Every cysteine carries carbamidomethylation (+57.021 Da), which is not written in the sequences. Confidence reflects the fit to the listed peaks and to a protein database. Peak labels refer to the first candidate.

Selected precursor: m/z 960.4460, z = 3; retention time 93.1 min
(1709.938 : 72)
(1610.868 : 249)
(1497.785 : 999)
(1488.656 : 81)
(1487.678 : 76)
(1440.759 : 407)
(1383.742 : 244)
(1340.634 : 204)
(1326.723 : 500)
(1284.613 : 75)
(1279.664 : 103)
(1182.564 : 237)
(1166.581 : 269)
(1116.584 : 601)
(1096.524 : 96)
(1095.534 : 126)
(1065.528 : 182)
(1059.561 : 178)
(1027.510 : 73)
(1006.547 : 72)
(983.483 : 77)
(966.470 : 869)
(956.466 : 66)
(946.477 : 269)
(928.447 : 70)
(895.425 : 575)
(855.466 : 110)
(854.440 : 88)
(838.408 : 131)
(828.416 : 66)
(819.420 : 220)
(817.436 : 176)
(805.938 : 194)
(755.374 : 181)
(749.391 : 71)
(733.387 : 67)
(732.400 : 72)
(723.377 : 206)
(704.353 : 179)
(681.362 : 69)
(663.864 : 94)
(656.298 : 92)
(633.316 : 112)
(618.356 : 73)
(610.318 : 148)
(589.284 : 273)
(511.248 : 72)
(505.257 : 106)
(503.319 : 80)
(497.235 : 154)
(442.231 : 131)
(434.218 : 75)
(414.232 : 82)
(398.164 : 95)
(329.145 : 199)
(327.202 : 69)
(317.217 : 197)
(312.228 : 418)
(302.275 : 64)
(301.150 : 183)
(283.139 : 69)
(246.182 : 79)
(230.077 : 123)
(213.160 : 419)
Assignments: 246.18 is y2 | 317.22 is y3 | 503.32 is y5 | 819.42 is y8 | 1095.53 is y10 | 1182.56 is y11 | 1340.63 is y13 | 1487.68 is y14 | 230.08 is b3 | 329.15 is b4 | 442.23 is b5 | 828.42 is b9 | 956.47 is b11 | 511.25 is b6-H2O | 610.32 is b7-H2O | 681.36 is b8-H2O | 301.15 is a4 | 414.23 is a5 | 327.20 is internal-GGVL
Match: N[+0.9840]GGVLSVAEGATSTFM[+15.9949]GTSEFSDNSVAVK
Conf.: 0.95
Mods: deamidation on N1 and oxidation on M16; Theoretical neutral mass: 2878.3178 Da; Matched intensity: 20%; Cleavages seen: 13 of 28; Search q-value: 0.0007; Taxon: Ectocarpus siliculosus; Neutral mass: 2878.316 Da

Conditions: The sample was prepared from Ectocarpus siliculosus. Conditions of this sample: strain: Ec32; material: histones from isolated nuclei; extract: acid-extracted histones, SDS-PAGE gel band, protease digest. For digestion, trypsin was used. Instrument: Q Exactive HF-X (fragmentation by HCD).